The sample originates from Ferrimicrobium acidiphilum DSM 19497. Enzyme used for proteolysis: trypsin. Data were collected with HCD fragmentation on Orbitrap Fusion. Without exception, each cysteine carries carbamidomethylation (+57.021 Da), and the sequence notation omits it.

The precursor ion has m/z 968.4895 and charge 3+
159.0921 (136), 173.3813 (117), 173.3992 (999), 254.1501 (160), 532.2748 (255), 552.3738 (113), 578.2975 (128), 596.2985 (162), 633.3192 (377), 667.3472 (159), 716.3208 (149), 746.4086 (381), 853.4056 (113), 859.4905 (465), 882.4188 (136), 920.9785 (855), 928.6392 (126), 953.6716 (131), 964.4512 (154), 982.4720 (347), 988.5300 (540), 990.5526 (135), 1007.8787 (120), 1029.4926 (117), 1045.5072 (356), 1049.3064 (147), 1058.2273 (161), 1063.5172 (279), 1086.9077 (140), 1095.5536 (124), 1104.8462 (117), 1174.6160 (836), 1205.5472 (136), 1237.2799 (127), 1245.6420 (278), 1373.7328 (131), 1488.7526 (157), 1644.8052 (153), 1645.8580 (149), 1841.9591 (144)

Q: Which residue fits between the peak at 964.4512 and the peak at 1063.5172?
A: A gap of 99.0660 fits valine (V), residue mass 99.0684.

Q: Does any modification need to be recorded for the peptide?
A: Negative.

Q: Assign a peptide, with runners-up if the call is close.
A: MEIVNEFTVPVGVDQAWEILTDLER (confident, 99%)

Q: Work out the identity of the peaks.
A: 920.9785 = y16^2+ | 1174.6160 = y9 | 988.5300 = y8 | 859.4905 = y7 | 746.4086 = y6 | 633.3192 = y5 | 1045.5072 = b9-18 | 1063.5172 = b9 | 1245.6420 = y10 | 532.2748 = y4 | 254.1501 = internal PVG | 1488.7526 = y12 | 964.4512 = b8 | 1644.8052 = y14 | 716.3208 = b6 | 159.0921 = W immonium | 1373.7328 = y11

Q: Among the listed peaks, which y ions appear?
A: y4, y5, y6, y7, y8, y9, y10, y11, y12, y14 and y16.

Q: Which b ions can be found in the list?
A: b6, b8 and b9.